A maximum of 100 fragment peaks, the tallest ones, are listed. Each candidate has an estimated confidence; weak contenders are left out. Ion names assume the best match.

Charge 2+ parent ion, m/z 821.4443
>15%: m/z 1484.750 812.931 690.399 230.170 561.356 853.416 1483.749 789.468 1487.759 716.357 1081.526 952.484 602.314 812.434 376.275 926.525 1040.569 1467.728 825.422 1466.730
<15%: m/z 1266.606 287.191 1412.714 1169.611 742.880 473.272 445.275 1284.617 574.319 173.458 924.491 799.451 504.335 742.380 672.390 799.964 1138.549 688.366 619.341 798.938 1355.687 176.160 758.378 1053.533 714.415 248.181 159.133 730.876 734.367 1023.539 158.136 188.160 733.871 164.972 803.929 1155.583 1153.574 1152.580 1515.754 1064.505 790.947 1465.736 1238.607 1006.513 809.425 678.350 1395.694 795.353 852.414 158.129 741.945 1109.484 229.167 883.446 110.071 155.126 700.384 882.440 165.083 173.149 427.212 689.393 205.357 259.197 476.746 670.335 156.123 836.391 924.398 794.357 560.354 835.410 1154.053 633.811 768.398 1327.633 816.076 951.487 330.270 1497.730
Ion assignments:
immonium H	110.071
cleaved tag	230.170
a1	259.197
b1	287.191
y1	376.275
b5^2	427.212
a2	445.275
b2	473.272
b6^2	476.746
y2	504.335
y3	561.356
a3	574.319
b3	602.314
b9^2	633.811
y4-H2O	672.390
y9^2	678.350
a4	688.366
y4	690.399
b4	716.357
y5	789.468
precursor-H2O^2	812.434
precursor-NH3^2	812.931
a5	825.422
b5-H2O	835.410
b5-NH3	836.391
b5	853.416
a6	924.491
y6	926.525
b6	952.484
y7-NH3	1023.539
y7	1040.569
a7	1053.533
b7-NH3	1064.505
b7	1081.526
b8	1138.549
y8-NH3	1152.580
y8-NH3 13C	1153.574
y8	1169.611
a9	1238.607
b9	1266.606
y9	1355.687
Suggested sequence: (+229.16)-GWENHVEGQK(+229.16) - confident, 99%
PTMs: a TMT 6/10/11-plex tag on the N-terminus and a TMT 6/10/11-plex tag on K10 | Calculated monoisotopic mass: 1640.8676 Da | Precursor error: +3.9 ppm | Bond coverage: 9 of 9 | Source protein: Cytoplasmic dynein 1 heavy chain 1 (DYNC1H1, Q14204) | Protein positions: 672-681 | Residues the ladder does not order: none

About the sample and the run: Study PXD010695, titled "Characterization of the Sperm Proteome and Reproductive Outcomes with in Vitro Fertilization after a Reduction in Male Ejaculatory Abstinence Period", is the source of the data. The origin of the sample is Homo sapiens. Experimental condition: material: sperm from semen; clinical group: normal. The protein sample was treated with trypsin for digestion. Run on Orbitrap Fusion, fragmented with HCD.